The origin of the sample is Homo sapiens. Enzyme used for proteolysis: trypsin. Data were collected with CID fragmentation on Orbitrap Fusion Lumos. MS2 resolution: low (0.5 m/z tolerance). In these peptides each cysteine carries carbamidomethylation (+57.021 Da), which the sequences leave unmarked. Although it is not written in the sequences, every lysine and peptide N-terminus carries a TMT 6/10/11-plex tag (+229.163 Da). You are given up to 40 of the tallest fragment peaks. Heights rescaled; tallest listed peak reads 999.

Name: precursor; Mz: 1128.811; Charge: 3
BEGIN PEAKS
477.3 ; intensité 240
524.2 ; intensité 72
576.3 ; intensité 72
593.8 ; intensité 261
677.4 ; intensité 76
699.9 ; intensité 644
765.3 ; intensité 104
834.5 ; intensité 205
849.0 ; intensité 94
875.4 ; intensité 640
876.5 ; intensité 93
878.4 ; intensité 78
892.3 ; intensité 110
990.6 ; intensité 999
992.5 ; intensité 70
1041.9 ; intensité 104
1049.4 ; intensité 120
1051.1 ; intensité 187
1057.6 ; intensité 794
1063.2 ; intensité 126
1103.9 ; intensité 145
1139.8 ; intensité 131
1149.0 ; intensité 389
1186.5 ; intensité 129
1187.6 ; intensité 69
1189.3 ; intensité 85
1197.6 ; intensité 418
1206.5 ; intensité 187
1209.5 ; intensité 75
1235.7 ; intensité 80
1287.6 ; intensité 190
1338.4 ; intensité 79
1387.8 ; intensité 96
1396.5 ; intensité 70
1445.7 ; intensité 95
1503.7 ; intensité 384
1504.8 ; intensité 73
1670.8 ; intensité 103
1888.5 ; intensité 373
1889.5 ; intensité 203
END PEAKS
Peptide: QFDEES[Phospho]LES[Phospho]FSS[Phospho]MPDPVDPTTVTK
Estimated confidence: 30%
Competing matches: QFDEES[Phospho]LESFS[Phospho]S[Phospho]MPDPVDPTTVTK - 30%; QFDEES[Phospho]LES[Phospho]FS[Phospho]SMPDPVDPTTVTK - 30%
These differ only in where the modification sits.
Protein match: Pericentriolar material 1 protein (PCM1, Q15154); Species: Homo sapiens
Ions assigned for the first candidate: y7 (990.6) | y11^2+ (699.9) | y6 (875.4) | b17^2+ (1197.6) | b10-H3PO4 (1503.7) | y9^2+ (593.8) | y2 (477.3) | b8 (1287.6) | b15-H3PO4^2+ (1051.1) | b18-H3PO4^2+ (1206.5) | y9 (1186.5) | y16^2+ (1049.4) | y14^2+ (892.3) | y12^2+ (765.3) | b11-H2O (1670.8) | b22-H2O^2+ (1445.7) | y13^2+ (849.0) | y6 isotope (876.5) | b5 (878.4) | y4 (677.4) | b10-H3PO4 isotope (1504.8) | y3 (576.3) | y9 isotope (1187.6)